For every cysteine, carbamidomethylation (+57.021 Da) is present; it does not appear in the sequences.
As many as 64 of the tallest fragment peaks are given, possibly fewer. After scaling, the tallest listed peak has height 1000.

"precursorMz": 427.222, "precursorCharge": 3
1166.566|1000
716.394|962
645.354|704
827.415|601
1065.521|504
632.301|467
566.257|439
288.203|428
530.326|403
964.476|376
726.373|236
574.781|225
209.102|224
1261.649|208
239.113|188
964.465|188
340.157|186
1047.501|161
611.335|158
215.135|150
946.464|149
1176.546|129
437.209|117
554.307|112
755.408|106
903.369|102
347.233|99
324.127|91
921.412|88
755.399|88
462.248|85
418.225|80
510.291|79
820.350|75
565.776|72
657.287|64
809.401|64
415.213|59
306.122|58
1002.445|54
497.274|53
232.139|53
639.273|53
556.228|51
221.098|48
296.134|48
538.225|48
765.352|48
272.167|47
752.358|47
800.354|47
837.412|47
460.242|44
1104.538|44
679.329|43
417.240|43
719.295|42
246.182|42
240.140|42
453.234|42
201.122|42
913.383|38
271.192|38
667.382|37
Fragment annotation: {"b2": 215.135, "y2": 246.182, "y3": 347.233, "y4": 510.291, "y10-H2O++": 574.781, "y5": 611.335, "y6": 726.373, "b7-H2O": 752.358, "y7-H2O": 809.401, "y7": 827.415, "y8-H2O": 946.464, "y8": 964.476, "y9-H2O": 1047.501, "y9": 1065.521, "y10": 1166.566}
Interpretation: LTTHTDTYTVK
Certainty: 0.99
Not ruled out: none close
Mods: none | Calculated monoisotopic mass: 1278.6456 Da | Matched intensity: 36% | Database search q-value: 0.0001 | Residues whose order the peaks leave open: V10-K11

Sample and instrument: Organism: Oncorhynchus mykiss. The sample: material: posterior intestinal mucosa; treatment: Yersinia ruckeri biotype 1 (CSF007-82) bath exposure; time: 3 days post exposure; extract: FASP tryptic digest. Digestion was done with trypsin. Measured on TripleTOF 5600.